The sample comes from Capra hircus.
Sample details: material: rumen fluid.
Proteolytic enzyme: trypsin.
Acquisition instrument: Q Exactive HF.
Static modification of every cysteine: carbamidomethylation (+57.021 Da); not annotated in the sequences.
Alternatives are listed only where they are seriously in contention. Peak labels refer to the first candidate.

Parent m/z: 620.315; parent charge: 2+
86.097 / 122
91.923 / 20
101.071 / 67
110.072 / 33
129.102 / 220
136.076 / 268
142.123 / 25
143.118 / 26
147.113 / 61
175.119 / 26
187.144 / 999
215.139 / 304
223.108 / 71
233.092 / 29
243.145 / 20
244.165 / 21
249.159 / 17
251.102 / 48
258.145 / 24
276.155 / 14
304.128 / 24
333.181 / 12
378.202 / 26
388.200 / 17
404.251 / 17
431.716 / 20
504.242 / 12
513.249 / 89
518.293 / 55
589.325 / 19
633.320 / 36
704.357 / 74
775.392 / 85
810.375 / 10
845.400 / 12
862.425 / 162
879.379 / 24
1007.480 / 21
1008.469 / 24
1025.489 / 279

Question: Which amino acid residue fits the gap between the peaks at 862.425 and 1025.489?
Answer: Gap 163.064: tyrosine (Y), residue mass 163.063.

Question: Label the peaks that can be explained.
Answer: a2 187.14, b2 215.14, y9 1025.49, Imm-Y 136.08, y1-H2O 129.10, y8 862.43, Imm-L/I 86.10, y9²⁺ 513.25, y7 775.39, y6 704.36, int(YS-CO) 223.11, y1 147.11, y4 518.29, int(YS) 251.10, y5 633.32, int(YS-H2O) 233.09, b3 378.20, y2-H2O 258.15, y9-NH3 1008.47, y9-H2O 1007.48, y8²⁺ 431.72, int(NK) 243.15, y3 404.25, y7²⁺ 388.20, y2 276.16, y8-NH3 845.40, y9-H2O²⁺ 504.24

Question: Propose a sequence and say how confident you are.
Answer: TIYSAADNKEK [near certain, 99%]

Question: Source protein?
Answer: Lipocalin/cytosolic fatty-acid binding domain-containing protein (A0A8C2RTA2), residues 34 to 44; the same sequence is also encoded elsewhere (other genes: 1).

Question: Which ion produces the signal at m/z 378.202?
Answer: The peak at m/z 378.202 is the ion b3, which here means the first 3 residues (TIY), charge 1+.

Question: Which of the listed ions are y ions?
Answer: y1, y2, y3, y4, y5, y6, y7, y8 and y9.

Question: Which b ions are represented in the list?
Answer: b2 and b3.